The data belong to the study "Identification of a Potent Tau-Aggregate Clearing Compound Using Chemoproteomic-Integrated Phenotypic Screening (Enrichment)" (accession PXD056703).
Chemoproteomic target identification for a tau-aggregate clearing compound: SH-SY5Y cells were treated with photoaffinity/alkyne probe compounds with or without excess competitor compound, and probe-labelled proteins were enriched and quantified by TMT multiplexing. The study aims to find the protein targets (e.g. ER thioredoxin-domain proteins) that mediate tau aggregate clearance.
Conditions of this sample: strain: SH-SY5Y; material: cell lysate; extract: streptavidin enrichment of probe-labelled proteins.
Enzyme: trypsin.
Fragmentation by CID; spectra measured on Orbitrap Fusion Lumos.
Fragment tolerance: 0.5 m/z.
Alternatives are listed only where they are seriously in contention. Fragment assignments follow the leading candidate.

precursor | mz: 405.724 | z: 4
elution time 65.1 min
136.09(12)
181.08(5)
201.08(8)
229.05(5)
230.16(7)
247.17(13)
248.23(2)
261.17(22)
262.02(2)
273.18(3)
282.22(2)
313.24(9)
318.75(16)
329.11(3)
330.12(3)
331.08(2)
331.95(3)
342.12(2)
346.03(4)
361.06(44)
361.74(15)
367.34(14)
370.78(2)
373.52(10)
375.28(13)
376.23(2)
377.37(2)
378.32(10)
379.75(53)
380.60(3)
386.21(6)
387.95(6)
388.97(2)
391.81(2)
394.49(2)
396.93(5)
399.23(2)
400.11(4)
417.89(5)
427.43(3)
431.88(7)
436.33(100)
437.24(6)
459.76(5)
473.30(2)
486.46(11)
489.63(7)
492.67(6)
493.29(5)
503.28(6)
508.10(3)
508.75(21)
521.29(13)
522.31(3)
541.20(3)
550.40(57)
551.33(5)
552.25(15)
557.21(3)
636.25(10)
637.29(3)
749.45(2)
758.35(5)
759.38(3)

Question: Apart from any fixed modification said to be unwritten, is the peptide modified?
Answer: Yep: a TMT 6/10/11-plex tag on K2.

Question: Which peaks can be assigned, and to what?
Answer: immonium Y (136.09); b2++ (261.17); b3++ (318.75); y9+++ (367.34); b4++ (375.28); y6++ (379.75); y3 (399.23); b5++ (431.88); y7++ (436.33); y10+++ (486.46); b2-H2O (503.28); b2 (521.29); b2 isotope (522.31); y9++ (550.40); b3 (636.25); b3 isotope (637.29); b4 (749.45); y6 (758.35); y6 isotope (759.38)

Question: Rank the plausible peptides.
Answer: YK[TMT6plex]DILPFDHSR - secure

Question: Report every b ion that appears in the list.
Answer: b2, b3, b4 and b5.

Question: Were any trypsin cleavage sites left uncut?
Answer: 1, namely after K2.